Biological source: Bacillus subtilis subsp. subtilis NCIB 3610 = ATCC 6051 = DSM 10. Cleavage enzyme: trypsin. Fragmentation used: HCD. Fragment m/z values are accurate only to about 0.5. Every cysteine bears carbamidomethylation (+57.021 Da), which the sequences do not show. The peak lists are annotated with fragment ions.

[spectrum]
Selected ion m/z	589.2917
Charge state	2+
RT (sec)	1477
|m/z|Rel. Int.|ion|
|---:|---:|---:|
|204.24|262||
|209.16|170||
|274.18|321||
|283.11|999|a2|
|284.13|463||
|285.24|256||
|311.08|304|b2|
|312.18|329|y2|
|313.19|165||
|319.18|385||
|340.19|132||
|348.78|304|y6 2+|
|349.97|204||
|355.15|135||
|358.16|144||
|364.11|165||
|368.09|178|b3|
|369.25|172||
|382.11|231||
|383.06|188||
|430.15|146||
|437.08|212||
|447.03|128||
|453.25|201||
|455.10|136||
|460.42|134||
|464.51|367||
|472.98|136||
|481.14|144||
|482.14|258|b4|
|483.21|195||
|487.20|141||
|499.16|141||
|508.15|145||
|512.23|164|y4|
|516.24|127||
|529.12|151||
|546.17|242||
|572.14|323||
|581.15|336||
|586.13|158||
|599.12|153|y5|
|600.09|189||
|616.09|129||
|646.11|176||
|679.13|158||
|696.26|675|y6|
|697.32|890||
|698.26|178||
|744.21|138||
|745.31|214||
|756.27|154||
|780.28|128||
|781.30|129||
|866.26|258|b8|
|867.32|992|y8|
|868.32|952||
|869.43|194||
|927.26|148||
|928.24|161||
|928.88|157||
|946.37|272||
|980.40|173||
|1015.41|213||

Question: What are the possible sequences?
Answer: YFGNPSSLHR (prob. 99%)

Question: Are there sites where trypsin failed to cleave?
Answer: No missed sites.